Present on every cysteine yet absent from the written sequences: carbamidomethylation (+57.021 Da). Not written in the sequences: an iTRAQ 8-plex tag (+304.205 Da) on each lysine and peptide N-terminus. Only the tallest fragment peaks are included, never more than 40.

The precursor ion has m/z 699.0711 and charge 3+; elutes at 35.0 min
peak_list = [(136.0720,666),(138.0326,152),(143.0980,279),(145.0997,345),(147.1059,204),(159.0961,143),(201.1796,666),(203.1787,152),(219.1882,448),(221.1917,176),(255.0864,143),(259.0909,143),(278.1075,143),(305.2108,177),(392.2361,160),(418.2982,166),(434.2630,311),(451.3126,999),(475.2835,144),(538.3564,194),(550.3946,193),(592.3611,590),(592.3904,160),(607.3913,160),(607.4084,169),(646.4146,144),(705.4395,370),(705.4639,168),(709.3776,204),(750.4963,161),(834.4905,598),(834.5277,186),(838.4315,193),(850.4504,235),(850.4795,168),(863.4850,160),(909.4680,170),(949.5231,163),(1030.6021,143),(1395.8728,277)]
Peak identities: [(451.3126, "y1"), (550.3946, "y2"), (607.4084, "y3"), (592.3611, "b3"), (705.4395, "b4"), (834.4905, "b5"), (475.2835, "b2-H2O"), (1030.6021, "b7-H2O"), (305.2108, "cleaved tag")]
Best hit: STVLELTYNYGVK
ID confidence: 0.99
PTMs: only the fixed ones
Formula: C82[13C]14H155N21[15N]2O28
Mass error: +4.4 ppm
Cleavages seen: 6 of 12
Source protein: lactoylglutathione lyase (Ahy_A03g014445, A0A445DY22)
Species: Arachis hypogaea
Precursor neutral mass: 2094.191 Da
Order not shown by the fragments: S1-V3, L6-Y10

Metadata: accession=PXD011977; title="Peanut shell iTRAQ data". Source organism: Arachis hypogaea. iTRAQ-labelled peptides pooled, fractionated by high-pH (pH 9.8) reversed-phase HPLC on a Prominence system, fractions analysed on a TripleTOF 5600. Proteins were proteolysed with trypsin. Instrument = TripleTOF 5600.